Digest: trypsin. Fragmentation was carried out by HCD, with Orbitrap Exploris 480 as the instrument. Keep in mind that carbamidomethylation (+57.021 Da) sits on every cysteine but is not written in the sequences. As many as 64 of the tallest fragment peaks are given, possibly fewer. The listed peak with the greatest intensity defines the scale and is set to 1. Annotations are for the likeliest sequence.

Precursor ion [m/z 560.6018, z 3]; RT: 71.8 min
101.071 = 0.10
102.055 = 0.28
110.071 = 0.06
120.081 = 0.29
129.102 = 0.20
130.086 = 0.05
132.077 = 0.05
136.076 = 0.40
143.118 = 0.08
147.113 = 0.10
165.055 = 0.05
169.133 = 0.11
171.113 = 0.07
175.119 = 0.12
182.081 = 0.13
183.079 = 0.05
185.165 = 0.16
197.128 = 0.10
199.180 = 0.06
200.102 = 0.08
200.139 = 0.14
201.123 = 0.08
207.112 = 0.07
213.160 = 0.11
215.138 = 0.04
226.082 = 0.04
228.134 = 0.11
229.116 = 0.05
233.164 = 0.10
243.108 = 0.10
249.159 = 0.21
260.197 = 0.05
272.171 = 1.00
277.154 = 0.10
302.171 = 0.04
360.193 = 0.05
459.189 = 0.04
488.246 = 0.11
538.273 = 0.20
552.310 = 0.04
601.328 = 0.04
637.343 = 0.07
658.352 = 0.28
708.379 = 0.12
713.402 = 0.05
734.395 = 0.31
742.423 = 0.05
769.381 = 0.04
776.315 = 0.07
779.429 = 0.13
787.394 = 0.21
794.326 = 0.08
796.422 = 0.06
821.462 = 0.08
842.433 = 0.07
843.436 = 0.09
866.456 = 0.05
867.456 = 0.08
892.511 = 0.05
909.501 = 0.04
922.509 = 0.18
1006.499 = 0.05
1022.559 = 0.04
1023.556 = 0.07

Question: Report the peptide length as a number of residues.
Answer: Peptide length = 15 residues.

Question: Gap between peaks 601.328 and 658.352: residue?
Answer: The residue mass of glycine (G) is 57.021, which matches the gap of 57.024.

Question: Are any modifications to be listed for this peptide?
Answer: No, none.

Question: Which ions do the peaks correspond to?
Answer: 175.12 = y1 +R; 272.17 = y2 +P; 488.25 = y4 +TD; 601.33 = y5 +L; 658.35 = y6 +G; 787.39 = y7 +E; 243.11 = b2 +NQ; 794.33 = b7; 769.38 = y7-H2O; 226.08 = b2-NH3; 776.32 = b7-H2O; 101.07 = imm(Q); 102.06 = imm(E); 120.08 = imm(F)

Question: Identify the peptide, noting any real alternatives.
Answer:
1. NQSFTSEVEGLTDPR, high

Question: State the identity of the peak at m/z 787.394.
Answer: The peak at m/z 787.394 is the ion y7, which here means the last 7 residues (EGLTDPR), charge 1+.

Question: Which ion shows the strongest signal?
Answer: m/z 272.171 represents y2, namely the last 2 residues (PR), charge 1+.